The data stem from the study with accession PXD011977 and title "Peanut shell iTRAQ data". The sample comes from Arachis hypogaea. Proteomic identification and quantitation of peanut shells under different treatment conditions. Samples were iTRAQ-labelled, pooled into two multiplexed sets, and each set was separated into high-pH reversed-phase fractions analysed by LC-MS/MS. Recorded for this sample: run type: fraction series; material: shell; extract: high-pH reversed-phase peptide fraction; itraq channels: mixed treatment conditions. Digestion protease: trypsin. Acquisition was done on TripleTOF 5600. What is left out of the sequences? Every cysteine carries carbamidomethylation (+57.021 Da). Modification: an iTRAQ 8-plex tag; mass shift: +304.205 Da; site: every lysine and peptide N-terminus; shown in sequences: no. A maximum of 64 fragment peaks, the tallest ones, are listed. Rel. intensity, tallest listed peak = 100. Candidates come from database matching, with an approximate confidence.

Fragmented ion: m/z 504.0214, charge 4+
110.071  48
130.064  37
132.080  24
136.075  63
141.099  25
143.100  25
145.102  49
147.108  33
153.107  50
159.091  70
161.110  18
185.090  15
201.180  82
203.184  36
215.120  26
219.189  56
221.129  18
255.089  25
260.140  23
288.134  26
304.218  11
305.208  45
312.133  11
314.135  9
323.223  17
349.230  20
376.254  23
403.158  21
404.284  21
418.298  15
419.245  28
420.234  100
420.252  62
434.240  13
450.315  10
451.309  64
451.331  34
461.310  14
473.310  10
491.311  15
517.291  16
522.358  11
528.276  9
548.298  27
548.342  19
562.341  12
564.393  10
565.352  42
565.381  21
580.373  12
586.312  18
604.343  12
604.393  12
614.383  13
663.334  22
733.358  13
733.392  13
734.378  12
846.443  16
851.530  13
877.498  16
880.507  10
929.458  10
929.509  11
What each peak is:
- imm W, 159.091
- intact tag, 305.208
- int TWD, 403.158
- b1, 420.234
- y1, 451.309
- b2, 517.291
- y2, 565.352
- b3-H2O, 586.312
- b4, 733.358
- b5, 846.443
- y5, 880.507
- b6-H2O, 929.458
Peptide: DPSEITWDTVNK (0.99)
Mods: only the fixed ones
Intensity explained: 26%
Backbone bonds with an ion: 7 of 11
Observed mass: 2012.056 Da
Residues whose order the peaks leave open: S3-E4, T6-W7, D8-V10